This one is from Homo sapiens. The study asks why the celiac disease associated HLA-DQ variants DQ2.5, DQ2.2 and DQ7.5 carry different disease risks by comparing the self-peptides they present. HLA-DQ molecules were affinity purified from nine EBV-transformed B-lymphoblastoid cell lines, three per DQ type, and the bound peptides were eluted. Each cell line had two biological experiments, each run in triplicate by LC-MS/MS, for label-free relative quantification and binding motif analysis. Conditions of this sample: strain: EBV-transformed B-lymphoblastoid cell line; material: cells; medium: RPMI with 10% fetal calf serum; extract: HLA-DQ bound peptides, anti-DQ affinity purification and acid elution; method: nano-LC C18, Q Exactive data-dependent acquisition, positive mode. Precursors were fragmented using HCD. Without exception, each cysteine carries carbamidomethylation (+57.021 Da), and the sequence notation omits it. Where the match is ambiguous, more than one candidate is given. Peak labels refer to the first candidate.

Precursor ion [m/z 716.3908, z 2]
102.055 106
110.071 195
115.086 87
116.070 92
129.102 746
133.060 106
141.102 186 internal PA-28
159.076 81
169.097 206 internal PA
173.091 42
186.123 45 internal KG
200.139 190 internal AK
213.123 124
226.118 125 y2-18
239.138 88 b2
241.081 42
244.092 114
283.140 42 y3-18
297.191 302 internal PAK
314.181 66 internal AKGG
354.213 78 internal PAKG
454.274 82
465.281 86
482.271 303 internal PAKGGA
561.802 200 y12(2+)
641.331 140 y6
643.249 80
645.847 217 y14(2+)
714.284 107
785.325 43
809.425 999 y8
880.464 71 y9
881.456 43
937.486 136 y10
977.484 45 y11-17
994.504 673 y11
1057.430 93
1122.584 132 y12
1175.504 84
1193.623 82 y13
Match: (ac)-VPAKGGAPAPSRGPQ
Confidence: 99%
Alternatives: none
Chemical formula: C62H102N20O19; Calculated monoisotopic mass: 1430.7630 Da; Precursor mass error: +2.8 ppm; Intensity explained: 65%; Organism: Homo sapiens; Stretches of unproven order: P8-A9, P10-Q15